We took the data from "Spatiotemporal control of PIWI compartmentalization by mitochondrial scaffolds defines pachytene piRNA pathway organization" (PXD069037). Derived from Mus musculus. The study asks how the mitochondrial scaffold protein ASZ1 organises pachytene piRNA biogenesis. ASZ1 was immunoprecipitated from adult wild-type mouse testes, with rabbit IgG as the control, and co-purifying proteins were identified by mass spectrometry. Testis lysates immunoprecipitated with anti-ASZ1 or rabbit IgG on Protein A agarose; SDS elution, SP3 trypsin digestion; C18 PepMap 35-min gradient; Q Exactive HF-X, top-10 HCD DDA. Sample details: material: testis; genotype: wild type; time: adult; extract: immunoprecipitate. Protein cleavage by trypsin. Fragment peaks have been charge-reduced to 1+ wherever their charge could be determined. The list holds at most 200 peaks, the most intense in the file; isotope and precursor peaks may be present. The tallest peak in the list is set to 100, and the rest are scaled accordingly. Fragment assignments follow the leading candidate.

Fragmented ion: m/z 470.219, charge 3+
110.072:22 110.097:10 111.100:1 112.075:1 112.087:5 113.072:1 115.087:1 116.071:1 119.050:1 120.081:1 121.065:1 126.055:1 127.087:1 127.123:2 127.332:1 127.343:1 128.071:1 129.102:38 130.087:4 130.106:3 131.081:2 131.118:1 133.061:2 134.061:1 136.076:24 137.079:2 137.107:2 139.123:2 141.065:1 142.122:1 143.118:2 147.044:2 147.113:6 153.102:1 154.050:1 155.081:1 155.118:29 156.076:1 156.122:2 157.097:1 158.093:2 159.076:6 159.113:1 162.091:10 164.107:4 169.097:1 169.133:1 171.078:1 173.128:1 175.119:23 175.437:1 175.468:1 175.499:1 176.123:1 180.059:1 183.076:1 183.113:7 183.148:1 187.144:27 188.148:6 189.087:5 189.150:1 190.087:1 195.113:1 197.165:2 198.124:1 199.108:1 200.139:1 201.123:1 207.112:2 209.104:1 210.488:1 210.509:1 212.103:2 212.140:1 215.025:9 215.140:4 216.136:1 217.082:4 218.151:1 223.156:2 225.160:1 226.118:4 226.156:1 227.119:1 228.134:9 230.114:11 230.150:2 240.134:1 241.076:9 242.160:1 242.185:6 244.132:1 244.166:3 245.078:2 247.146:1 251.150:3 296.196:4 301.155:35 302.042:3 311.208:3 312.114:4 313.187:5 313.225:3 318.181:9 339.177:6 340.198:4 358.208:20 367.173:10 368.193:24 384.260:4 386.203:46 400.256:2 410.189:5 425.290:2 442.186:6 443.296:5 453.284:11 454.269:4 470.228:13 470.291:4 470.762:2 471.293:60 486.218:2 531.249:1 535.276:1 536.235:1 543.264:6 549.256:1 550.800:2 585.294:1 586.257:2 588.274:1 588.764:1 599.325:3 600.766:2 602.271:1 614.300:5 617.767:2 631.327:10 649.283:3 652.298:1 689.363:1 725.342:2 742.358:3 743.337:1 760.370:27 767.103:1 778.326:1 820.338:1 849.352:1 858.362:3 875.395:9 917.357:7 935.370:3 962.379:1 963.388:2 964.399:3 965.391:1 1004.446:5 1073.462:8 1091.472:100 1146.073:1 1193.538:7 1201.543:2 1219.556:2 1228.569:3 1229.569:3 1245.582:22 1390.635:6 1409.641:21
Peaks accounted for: 175.119 is y1 +R | 631.327 is y5 | 760.370 is y6 +E | 875.395 is y7 +D | 1004.446 is y8 +E | 1091.472 is y9 +S | 1219.556 is y10 +K | 190.087 is b1 +(+26)-Y | 318.181 is b2 +K | 649.283 is b5 +SED | 778.326 is b6 +E | 617.767 is b10^2 | 158.093 is y1-NH3 | 543.264 is y4-NH3 | 614.300 is y5-NH3 | 742.358 is y6-H2O | 743.337 is y6-NH3 | 858.362 is y7-NH3 | 1073.462 is y9-H2O | 1201.543 is y10-H2O | 301.155 is b2-NH3 | 162.091 is a1 | 112.087 is imm R-NH3 | 136.076 is imm Y | 137.079 is imm Y isotope
Sequence: (+26)-YKSEDEANRDR - toss-up, 60% / something else - toss-up, 40%
Measured neutral mass: 1407.635 Da